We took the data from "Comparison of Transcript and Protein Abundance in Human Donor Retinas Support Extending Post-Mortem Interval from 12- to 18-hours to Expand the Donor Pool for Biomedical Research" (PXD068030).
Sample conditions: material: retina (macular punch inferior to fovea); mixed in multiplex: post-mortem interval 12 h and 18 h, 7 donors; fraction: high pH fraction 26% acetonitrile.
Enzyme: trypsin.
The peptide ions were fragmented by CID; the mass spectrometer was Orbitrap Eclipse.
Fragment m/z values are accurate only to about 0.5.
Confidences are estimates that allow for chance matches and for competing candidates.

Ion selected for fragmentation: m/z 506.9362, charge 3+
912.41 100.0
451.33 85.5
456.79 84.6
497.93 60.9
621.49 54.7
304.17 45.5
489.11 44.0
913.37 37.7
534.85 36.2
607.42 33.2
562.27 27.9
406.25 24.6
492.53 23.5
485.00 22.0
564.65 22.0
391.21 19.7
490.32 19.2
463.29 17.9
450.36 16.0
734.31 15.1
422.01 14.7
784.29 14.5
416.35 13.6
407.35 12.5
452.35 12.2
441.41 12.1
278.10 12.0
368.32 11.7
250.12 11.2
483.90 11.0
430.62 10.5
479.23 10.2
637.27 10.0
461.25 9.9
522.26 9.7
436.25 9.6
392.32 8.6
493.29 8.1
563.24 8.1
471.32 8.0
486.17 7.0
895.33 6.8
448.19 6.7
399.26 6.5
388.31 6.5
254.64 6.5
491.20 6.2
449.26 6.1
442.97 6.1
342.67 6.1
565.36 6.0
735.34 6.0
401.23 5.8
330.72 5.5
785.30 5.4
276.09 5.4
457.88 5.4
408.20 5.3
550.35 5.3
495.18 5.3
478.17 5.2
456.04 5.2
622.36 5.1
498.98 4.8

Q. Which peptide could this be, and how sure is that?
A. NYIMDFQVGK(+304.21) (0.99)

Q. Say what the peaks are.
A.
* 250.12 = a2
* 254.64 = y2(2+)
* 278.10 = b2
* 304.17 = y3(2+)
* 368.32 = y4(2+)
* 391.21 = b3
* 451.33 = y1
* 452.35 = y1+i
* 456.79 = b7(2+)
* 522.26 = b4
* 534.85 = b9(2+)
* 607.42 = y3
* 621.49 = y8(2+)
* 637.27 = b5
* 784.29 = b6
* 785.30 = b6+i
* 895.33 = b7-NH3
* 912.41 = b7
* 913.37 = b7+i

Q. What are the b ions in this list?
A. b2, b3, b4, b5, b6, b7 and b9.

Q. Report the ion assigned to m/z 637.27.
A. m/z 637.27 represents b5, namely the first 5 residues (NYIMD), charge 1+.

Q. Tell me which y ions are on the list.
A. y1, y2, y3, y4 and y8.

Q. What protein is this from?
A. Retinol-binding protein 1 (RBP1, P09455), residues 60 to 69.